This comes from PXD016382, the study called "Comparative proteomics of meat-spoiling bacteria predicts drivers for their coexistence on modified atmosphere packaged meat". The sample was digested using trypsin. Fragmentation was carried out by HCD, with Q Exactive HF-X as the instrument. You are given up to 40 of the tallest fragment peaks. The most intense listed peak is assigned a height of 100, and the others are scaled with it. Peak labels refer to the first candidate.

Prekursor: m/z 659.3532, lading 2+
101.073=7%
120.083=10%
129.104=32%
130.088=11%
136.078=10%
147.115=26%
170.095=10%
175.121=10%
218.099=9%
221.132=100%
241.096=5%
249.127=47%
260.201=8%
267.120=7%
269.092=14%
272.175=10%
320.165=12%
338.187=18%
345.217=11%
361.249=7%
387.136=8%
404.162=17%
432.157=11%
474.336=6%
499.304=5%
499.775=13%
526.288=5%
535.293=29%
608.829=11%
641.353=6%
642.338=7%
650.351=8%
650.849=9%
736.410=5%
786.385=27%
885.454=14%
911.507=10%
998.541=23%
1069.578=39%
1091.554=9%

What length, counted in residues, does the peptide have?
It has 12 residues.

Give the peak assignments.
147.115 is y1; 260.201 is y2; 361.249 is y3; 474.336 is y4; 911.507 is y8; 998.541 is y9; 499.775 is y9++; 1069.578 is y10; 535.293 is y10++; 608.829 is y11++; 249.127 is b2; 320.165 is b3; 129.104 is y1-H2O; 130.088 is y1-NH3; 526.288 is y10-H2O++; 221.132 is a2; 650.351 is prec-H2O++; 120.083 is Imm-F; 650.849 is prec-H2O++ M+1

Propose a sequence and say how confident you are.
- TFASGNHELTLK (99%)

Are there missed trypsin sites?
Zero missed sites.

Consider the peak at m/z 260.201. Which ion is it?
Identity of m/z 260.201: y2 - the last 2 residues (LK), charge 1+.